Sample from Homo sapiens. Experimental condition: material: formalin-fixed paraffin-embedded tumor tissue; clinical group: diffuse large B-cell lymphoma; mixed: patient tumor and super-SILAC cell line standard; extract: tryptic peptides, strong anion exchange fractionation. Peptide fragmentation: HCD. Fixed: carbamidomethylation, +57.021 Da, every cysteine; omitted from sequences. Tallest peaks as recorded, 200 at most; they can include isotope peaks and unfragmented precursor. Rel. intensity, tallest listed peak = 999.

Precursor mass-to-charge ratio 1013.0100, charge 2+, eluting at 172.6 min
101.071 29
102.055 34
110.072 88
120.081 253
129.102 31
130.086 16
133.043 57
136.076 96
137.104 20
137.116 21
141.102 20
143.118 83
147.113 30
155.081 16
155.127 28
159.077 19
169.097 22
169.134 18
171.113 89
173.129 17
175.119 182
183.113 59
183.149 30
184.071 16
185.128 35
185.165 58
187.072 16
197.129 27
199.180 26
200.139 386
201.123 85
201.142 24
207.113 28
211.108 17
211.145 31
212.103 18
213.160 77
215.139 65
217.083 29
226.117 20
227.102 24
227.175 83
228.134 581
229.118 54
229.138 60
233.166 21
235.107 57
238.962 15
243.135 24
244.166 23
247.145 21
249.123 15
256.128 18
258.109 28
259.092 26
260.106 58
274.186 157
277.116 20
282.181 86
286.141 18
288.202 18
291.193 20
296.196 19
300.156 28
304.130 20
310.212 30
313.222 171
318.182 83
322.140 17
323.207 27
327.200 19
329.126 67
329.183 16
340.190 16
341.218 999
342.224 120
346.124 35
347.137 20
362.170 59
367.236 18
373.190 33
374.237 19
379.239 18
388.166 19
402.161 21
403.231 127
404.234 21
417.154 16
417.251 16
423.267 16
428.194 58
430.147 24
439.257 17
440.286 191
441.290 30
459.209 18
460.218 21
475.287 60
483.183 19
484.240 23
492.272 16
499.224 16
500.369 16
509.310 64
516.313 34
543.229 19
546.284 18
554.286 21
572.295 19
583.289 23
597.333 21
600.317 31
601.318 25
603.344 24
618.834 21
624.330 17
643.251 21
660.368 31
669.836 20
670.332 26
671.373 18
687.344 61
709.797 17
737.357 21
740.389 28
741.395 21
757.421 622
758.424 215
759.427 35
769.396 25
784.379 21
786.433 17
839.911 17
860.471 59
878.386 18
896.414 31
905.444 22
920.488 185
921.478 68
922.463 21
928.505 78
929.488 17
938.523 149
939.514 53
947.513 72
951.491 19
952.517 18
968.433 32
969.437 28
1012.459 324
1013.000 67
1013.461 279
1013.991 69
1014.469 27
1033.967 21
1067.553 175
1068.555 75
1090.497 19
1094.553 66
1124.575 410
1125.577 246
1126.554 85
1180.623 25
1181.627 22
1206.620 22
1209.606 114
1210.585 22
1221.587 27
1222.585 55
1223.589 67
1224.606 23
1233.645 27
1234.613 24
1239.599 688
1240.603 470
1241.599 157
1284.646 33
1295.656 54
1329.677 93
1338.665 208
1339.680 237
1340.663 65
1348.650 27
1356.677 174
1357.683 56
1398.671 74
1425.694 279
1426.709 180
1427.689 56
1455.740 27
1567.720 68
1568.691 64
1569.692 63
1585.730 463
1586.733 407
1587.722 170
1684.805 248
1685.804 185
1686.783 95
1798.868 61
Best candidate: NLLVCSVN[+0.9840]GFYPGSIEVR
Posterior probability: 0.99
Lower-ranked matches: none
Chemical formula: C90H141N23O28S
Calculated mass: 2024.0037 Da
Precursor error: +0.9 ppm
Explained intensity: 65%
Cleavages seen: 16 of 17
Observed mass: 2024.005 Da
Order not shown by the fragments: N1-L2
Matched peaks:
102.055 → immonium E
120.081 → immonium F
133.043 → immonium C(cam)
136.076 → immonium Y
155.081 → internal PG
173.129 → internal SI-CO
175.119 → y1
183.113 → internal SI-H2O
185.165 → internal LV-CO
199.180 → internal LL-CO
200.139 → a2
201.123 → internal SI
201.142 → a2 iso1
211.108 → b2-NH3
213.160 → internal LV
215.139 → internal IE-CO
227.175 → internal LL
228.134 → b2
229.118 → internal EV
229.138 → b2 iso1
243.135 → internal IE
260.106 → internal VC
274.186 → y2
313.222 → a3
323.207 → b3-H2O
329.126 → internal VCS-H2O
341.218 → b3
342.224 → b3 iso1
347.137 → internal VCS
373.190 → internal LVC
403.231 → y3
404.234 → y3 iso1
440.286 → b4
441.290 → b4 iso1
484.240 → internal PGSIE
516.313 → y4
583.289 → b5-NH3
600.317 → b5
601.318 → b5 iso1
603.344 → y5
660.368 → y6
669.836 → y12^2
670.332 → b6-NH3
687.344 → b6
740.389 → y7-NH3
741.395 → y7-NH3 iso1
757.421 → y7
758.424 → y7 iso1
759.427 → y7 iso2
769.396 → b7-NH3
920.488 → y8
1067.553 → y9
1068.555 → y9 iso1
1124.575 → y10
1125.577 → y10 iso1
1221.587 → y11-H2O
1222.585 → y11-NH3
1223.589 → y11-NH3 iso1
1239.599 → y11
1240.603 → y11 iso1
1241.599 → y11 iso2
1338.665 → y12
1425.694 → y13
1426.709 → y13 iso1
1567.720 → y14-H2O
1568.691 → y14-NH3
1569.692 → y14-NH3 iso1
1585.730 → y14
1586.733 → y14 iso1
1684.805 → y15
1685.804 → y15 iso1